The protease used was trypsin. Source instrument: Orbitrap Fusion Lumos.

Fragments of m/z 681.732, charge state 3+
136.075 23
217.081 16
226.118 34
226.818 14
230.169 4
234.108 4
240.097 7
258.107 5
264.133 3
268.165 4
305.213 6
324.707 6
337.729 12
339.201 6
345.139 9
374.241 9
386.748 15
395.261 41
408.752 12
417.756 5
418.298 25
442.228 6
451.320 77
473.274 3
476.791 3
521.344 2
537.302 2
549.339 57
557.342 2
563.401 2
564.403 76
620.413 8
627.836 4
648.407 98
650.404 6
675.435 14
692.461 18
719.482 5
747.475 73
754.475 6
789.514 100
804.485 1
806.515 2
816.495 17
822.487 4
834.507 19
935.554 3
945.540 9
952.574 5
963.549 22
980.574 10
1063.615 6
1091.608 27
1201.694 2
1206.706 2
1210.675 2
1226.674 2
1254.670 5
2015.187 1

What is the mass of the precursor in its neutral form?
Neutral mass: 2042.174 Da; formula: (m/z − 1.00728) × 3.

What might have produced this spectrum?
[TMTpro]-LMVVSEQYPQLK[TMTpro] (confidence 99%)

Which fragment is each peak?
y1+ (451.320); y2+ (564.403); y3+ (692.461); y4+ (789.514); y4++ (395.261); y5+ (952.574); y5++ (476.791); b1+ (418.298); b2+ (549.339); b3+ (648.407); b4+ (747.475); b5+ (834.507); b6+ (963.549); b7+ (1091.608); b8+ (1254.670); y3-NH3+ (675.435); y4-NH3++ (386.748); y5-NH3+ (935.554); y6-NH3+ (1063.615); b5-H2O+ (816.495); b6-H2O+ (945.540); a2+ (521.344); a3+ (620.413); a4+ (719.482); a5+ (806.515); a8+ (1226.674); int(SE) (217.081); int(PQ) (226.118); int(EQ-H2O) (240.097); int(EQ) (258.107); int(PQL) (339.201); int(SEQ) (345.139); Y immonium (136.075); intact tag (305.213)

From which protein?
Probable lipoprotein (lemA, Q6MNN7), residues 109 to 120.

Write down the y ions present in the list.
y1, y2, y3, y4 and y5.